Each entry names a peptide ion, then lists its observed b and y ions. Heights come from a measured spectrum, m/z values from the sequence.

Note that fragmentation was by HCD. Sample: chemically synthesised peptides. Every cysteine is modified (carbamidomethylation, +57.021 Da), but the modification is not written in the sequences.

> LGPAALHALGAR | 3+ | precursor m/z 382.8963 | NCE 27
171.113 (198) [b2]
175.119 (81) [y1]
303.178 (244) [y3]
312.682 (360) [y6^2+]
339.203 (23) [b4]
369.224 (128) [y7^2+]
404.743 (325) [y8^2+]
410.240 (70) [b5]
416.262 (337) [y4]
440.262 (639) [y9^2+]
487.299 (651) [y5]
488.788 (569) [y10^2+]
517.299 (999) [y11^2+]
624.358 (662) [y6]
731.420 (23) [b8]
737.442 (244) [y7]
808.479 (198) [y8]
879.516 (151) [y9]

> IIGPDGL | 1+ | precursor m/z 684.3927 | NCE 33
132.102 (20) [y1]
189.123 (20) [y2]
227.175 (50) [b2]
284.197 (40) [b3]
304.150 (40) [y3]
401.203 (450) [y4]
458.225 (999) [y5]
496.277 (30) [b5]
553.298 (50) [b6]
571.309 (120) [y6]

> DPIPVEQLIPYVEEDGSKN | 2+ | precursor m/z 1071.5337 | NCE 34
213.087 (689) [b2]
261.156 (120) [y2]
326.171 (999) [b3]
348.188 (40) [y3]
405.209 (190) [y4]
423.224 (150) [b4]
520.236 (150) [y5]
522.292 (110) [b5]
569.257 (70) [y10^2+]
649.279 (140) [y6]
651.335 (50) [b6]
682.341 (80) [y12^2+]
778.321 (180) [y7]
779.393 (60) [b7]
877.390 (150) [y8]
892.477 (130) [b8]
908.952 (60) [y16^2+]
1040.453 (30) [y9]
1137.506 (969) [y10]
1250.590 (140) [y11]
1363.674 (40) [y12]

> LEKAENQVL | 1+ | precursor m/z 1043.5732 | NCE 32
243.134 (160) [b2]
371.229 (280) [b3]
442.266 (739) [b4]
571.309 (999) [b5]
685.352 (659) [b6]
801.446 (579) [y7]
813.410 (739) [b7]
912.479 (899) [b8]
930.489 (130) [y8]

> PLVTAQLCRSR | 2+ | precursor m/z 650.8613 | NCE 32
175.119 (150) [y1]
211.144 (749) [b2]
262.151 (40) [y2]
310.213 (150) [b3]
410.216 (20) [y6^2+]
411.260 (50) [b4]
418.252 (80) [y3]
445.735 (30) [y7^2+]
496.259 (170) [y8^2+]
520.289 (30) [b9^2+]
545.793 (899) [y9^2+]
578.283 (90) [y4]
602.335 (120) [y10^2+]
610.356 (40) [b6]
691.367 (220) [y5]
819.425 (140) [y6]
890.463 (999) [y7]
991.510 (579) [y8]
1039.572 (60) [b9]
1090.579 (599) [y9]
1126.604 (60) [b10]

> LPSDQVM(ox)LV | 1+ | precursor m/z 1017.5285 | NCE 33
211.144 (211) [b2]
231.170 (42) [y2]
298.176 (98) [b3]
378.206 (211) [y3]
413.203 (408) [b4]
477.274 (70) [y4]
541.262 (999) [b5]
640.330 (788) [b6]
787.365 (563) [b7]
900.450 (141) [b8]
904.444 (155) [y8]

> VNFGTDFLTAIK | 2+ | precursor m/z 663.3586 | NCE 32
147.113 (310) [y1]
214.119 (999) [b2]
260.197 (200) [y2]
331.234 (210) [y3]
361.187 (90) [b3]
432.282 (290) [y4]
545.366 (120) [y5]
556.803 (20) [y10^2+]
692.434 (150) [y6]
807.461 (190) [y7]
908.509 (210) [y8]
965.530 (539) [y9]
1112.599 (440) [y10]
1226.642 (60) [y11]

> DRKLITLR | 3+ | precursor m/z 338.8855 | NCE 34
175.119 (400) [y1]
195.129 (10) [y3^2+]
200.619 (20) [b3^2+]
257.161 (150) [b4^2+]
272.135 (100) [b2]
288.203 (230) [y2]
313.703 (20) [b5^2+]
389.251 (999) [y3]
400.230 (390) [b3]
502.335 (270) [y4]
513.314 (190) [b4]
615.419 (20) [y5]
626.398 (10) [b5]

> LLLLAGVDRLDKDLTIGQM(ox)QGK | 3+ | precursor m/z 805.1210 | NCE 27
147.113 (20) [y1]
204.134 (50) [y2]
227.175 (999) [b2]
332.193 (40) [y3]
340.259 (739) [b3]
439.724 (10) [y8^2+]
453.344 (130) [b4]
479.228 (50) [y4]
524.381 (120) [b5]
581.402 (20) [b6]
607.287 (40) [y5]
617.827 (80) [y11^2+]
654.406 (10) [b12^2+]
664.308 (390) [y6]
675.340 (20) [y12^2+]
680.471 (20) [b7]
711.919 (230) [b13^2+]
768.461 (180) [b14^2+]
777.392 (220) [y7]
795.497 (20) [b8]
809.933 (120) [y14^2+]
818.985 (70) [b15^2+]
867.446 (70) [y15^2+]
875.527 (70) [b16^2+]
878.440 (210) [y8]
904.038 (20) [b17^2+]
916.980 (70) [y16^2+]
945.491 (699) [y17^2+]
951.599 (20) [b9]
968.067 (10) [b18^2+]
981.010 (749) [y18^2+]
991.524 (100) [y9]
1037.552 (529) [y19^2+]
1041.585 (10) [b19^2+]
1064.683 (20) [b10]
1094.094 (480) [y20^2+]
1105.614 (20) [b20^2+]
1106.551 (80) [y10]
1150.636 (30) [y21^2+]
1179.710 (60) [b11]
1234.646 (30) [y11]
1307.805 (10) [b12]

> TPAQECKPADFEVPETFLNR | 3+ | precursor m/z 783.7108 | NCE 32
175.119 (50) [y1]
199.108 (130) [b2]
270.145 (60) [b3]
289.162 (20) [y2]
398.203 (40) [b4]
402.246 (30) [y3]
438.732 (210) [y7^2+]
488.267 (10) [y8^2+]
492.234 (20) [b9^2+]
527.246 (50) [b5]
549.314 (50) [y4]
549.748 (30) [b10^2+]
623.282 (30) [b11^2+]
650.362 (220) [y5]
687.277 (30) [b6]
687.803 (50) [b12^2+]
737.338 (10) [b13^2+]
779.405 (110) [y6]
815.372 (40) [b7]
876.457 (999) [y7]
975.526 (100) [y8]
983.461 (10) [b9]
1098.488 (20) [b10]
1104.568 (50) [y9]
1245.557 (10) [b11]
1251.637 (40) [y10]
1366.664 (30) [y11]
1374.599 (30) [b12]
1473.668 (20) [b13]
1534.754 (60) [y13]

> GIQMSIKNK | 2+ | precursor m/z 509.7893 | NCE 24
147.113 (140) [y1]
171.113 (290) [b2]
261.156 (200) [y2]
299.171 (539) [b3]
389.251 (130) [y3]
424.737 (999) [y7^2+]
430.212 (60) [b4]
481.279 (130) [y8^2+]
502.335 (110) [y4]
589.367 (470) [y5]
630.328 (40) [b6]
720.407 (759) [y6]
848.466 (539) [y7]
872.466 (70) [b8]